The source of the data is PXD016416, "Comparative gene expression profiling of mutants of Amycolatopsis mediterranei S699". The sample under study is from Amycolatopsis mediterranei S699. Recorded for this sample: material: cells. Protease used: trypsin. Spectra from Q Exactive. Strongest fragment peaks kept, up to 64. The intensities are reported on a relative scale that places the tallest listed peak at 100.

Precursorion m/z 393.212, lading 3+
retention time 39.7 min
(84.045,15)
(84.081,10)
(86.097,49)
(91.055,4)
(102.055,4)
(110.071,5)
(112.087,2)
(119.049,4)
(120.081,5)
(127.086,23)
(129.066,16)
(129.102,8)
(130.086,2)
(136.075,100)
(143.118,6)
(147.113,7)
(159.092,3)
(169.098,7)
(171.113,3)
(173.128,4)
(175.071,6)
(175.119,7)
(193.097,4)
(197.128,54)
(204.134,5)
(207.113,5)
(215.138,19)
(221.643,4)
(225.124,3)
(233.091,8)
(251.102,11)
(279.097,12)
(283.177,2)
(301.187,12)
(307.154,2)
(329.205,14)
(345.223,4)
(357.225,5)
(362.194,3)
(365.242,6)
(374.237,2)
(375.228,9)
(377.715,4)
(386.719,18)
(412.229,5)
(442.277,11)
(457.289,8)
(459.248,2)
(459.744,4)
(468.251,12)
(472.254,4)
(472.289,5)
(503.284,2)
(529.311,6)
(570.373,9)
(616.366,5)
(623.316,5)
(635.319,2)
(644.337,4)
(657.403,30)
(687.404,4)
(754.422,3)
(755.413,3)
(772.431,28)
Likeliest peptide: EIYDSLRPGK
Assignment confidence: secure, 99%
Molecular formula: C52H84N14O17
Share of listed intensity explained: 61%
Bond coverage: 8 of 9
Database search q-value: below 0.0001
Taxon: Amycolatopsis mediterranei
Measured neutral mass: 1176.614 Da
Explained peaks: 84.045 is imm(E-H2O); 84.081 is imm(K-NH3); 86.097 is imm(L/I); 102.055 is a1; 112.087 is imm(R-NH3); 129.102 is y1-H2O; 130.086 is y1-NH3; 136.075 is imm(Y); 147.113 is y1; 204.134 is y2; 215.138 is a2; 225.124 is b2-H2O; 251.102 is internal YD-CO; 279.097 is internal YD; 283.177 is y3-H2O; 301.187 is y3; 329.205 is y6++; 357.225 is internal SLR; 377.715 is y7-H2O++; 386.719 is y7++; 457.289 is y4; 459.248 is y8-H2O++; 468.251 is y8++; 472.254 is internal DSLR; 570.373 is y5; 657.403 is y6; 754.422 is y7-H2O; 772.431 is y7